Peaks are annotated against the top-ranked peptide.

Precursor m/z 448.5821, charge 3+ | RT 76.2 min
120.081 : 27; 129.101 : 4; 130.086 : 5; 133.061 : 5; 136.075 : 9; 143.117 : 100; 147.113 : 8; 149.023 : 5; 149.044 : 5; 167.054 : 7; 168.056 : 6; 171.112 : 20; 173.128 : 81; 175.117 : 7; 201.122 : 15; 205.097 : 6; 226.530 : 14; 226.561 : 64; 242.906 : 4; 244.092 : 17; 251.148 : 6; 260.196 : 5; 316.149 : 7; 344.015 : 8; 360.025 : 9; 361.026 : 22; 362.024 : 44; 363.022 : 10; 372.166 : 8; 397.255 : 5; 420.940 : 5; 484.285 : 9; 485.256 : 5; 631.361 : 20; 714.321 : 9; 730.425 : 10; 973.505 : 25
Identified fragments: 147.11 y1, 260.20 y2, 397.26 y3, 484.29 y4, 631.36 y5, 730.43 y6, 973.51 y8, 171.11 b2, 129.10 y1-H2O, 130.09 y1-NH3, 143.12 a2, 316.15 SID internal, 372.17 FSH internal, 120.08 immonium F
Top candidate: GLSIDQVFSHIK
P(correct): 99%
Could also be: nothing close
PTMs: none
Calculated monoisotopic mass: 1342.7245 Da
Explained intensity: 41%
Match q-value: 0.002
Taxon: Fervidobacterium changbaicum
Measured neutral mass: 1342.724 Da
Peptide ends: one end was not made by the enzyme

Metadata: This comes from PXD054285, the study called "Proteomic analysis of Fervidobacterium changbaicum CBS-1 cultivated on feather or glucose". Species: Fervidobacterium changbaicum. Bead-beating protein extraction, short SDS-PAGE migration, single band excision, cysteine alkylation, trypsin digestion; Exploris 480 data-dependent acquisition, label-free spectral counting. Sample conditions: strain: CBS-1; genome: CP026721. Protein digestion was performed with trypsin. For these measurements the instrument was Orbitrap Exploris 480.